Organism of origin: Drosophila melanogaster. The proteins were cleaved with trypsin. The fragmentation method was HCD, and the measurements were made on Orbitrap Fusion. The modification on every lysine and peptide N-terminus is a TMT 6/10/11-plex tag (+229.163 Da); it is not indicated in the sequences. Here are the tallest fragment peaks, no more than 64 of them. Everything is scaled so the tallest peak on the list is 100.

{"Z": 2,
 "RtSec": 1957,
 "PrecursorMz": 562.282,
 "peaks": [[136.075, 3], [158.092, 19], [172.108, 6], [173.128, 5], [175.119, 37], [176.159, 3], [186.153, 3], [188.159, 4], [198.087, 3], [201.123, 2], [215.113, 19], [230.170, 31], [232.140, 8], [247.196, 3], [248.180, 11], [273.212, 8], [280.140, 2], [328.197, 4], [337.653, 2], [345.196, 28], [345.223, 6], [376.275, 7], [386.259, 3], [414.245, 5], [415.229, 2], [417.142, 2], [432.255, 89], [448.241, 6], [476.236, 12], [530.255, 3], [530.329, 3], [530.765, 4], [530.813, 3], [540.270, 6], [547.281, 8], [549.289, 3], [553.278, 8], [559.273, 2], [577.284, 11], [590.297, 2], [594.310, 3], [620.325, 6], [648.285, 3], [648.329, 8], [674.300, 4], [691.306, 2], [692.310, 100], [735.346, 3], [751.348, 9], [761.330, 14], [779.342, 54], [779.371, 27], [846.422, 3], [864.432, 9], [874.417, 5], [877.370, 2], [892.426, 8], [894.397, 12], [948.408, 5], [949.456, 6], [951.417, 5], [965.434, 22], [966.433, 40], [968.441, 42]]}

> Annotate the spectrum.
175.119 (y1), 232.140 (y2), 345.223 (y3), 432.255 (y4), 547.281 (y5), 648.329 (y6), 779.371 (y7), 345.196 (b1), 476.236 (b2), 577.284 (b3), 692.310 (b4), 779.342 (b5), 892.426 (b6), 949.456 (b7), 158.092 (y1-NH3), 215.113 (y2-NH3), 328.197 (y3-NH3), 414.245 (y4-H2O), 415.229 (y4-NH3), 530.255 (y5-NH3), 559.273 (b3-H2O), 674.300 (b4-H2O), 761.330 (b5-H2O), 874.417 (b6-H2O), 448.241 (a2), 549.289 (a3), 751.348 (a5), 864.432 (a6), 553.278 (prec-H2O²⁺), 173.128 (int(SI-CO)), 201.123 (int(SI)), 230.170 (cleaved tag)

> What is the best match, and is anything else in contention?
DMTDSIGR
ID confidence: 99%

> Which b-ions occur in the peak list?
b1, b2, b3, b4, b5, b6 and b7.

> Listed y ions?
y1, y2, y3, y4, y5, y6 and y7.

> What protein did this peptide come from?
Protein Gawky (gw, Q8SY33), residues 353 to 360.